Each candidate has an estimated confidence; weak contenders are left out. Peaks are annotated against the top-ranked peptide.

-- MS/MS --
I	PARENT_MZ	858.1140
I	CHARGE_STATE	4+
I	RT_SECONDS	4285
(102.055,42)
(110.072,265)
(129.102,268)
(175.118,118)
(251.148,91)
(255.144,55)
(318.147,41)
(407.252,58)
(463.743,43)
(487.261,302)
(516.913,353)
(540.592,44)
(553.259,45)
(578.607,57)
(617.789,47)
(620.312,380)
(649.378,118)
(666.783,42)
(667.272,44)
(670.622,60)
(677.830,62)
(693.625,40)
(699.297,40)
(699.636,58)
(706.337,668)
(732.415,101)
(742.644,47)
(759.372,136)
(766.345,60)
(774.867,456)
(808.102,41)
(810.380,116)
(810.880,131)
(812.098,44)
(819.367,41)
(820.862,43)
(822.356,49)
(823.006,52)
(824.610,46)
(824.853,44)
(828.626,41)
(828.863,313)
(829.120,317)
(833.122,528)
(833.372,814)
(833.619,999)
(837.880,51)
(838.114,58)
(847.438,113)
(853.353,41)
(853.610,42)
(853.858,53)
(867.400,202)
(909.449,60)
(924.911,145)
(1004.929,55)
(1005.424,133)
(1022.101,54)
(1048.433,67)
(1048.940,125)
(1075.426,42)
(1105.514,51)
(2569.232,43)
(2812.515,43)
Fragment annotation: 102.055 is Imm-E, 110.072 is Imm-H, 175.118 is y1+, 251.148 is b2+, 255.144 is y2-NH3+, 407.252 is b3+, 463.743 is y8++, 487.261 is y4+, 516.913 is y14+++, 540.592 is y15+++, 553.259 is b9-H3PO4++, 578.607 is y16+++, 617.789 is b10-H3PO4++, 620.312 is y11++, 649.378 is b5+, 666.783 is b10++, 677.830 is y12++, 699.297 is y19+++, 699.636 is y19+++ iso1, 706.337 is y13++, 732.415 is b6-H3PO4+, 766.345 is y14-NH3++, 774.867 is y14++, 810.380 is y15++, 810.880 is y15++ iso1, 833.122 is parent-H3PO4++++, 833.372 is parent-H3PO4++++ iso1, 833.619 is parent-H3PO4++++ iso2, 847.438 is b7-H3PO4+, 853.353 is parent-NH3++++, 853.610 is parent-NH3++++ iso1, 853.858 is parent-NH3++++ iso2, 867.400 is y16++, 909.449 is y8-NH3+, 924.911 is y17++, 1004.929 is y18++, 1005.424 is y18++ iso1, 1048.433 is y19++, 1048.940 is y19++ iso1, 1105.514 is b9-H3PO4+
Leading candidate: LHRIET[Phospho]DEEESC[Carbamidomethyl]DNAHGDANQPARDSQPR selected as M+2
Posterior probability: 95%
Other possibilities: LHRIET[Phospho]DEEESC[Carbamidomethyl]DN[Deamidated]AHGDANQPARDSQPR selected as M+1 - 5%
Either deamidation, or the instrument picked a heavier isotope.
Modifications: phosphorylation on T6 and carbamidomethylation on C12
Bonds covered: 15 of 28
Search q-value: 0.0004

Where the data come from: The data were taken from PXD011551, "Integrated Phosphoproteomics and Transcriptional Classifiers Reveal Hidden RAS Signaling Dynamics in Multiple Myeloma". Source organism: Homo sapiens. The sample: health: multiple myeloma; strain: AMO-1; extract: phosphopeptide enrichment (Fe3+-IMAC). Digestion was done with trypsin. Which instrument and fragmentation? Q Exactive Plus and HCD.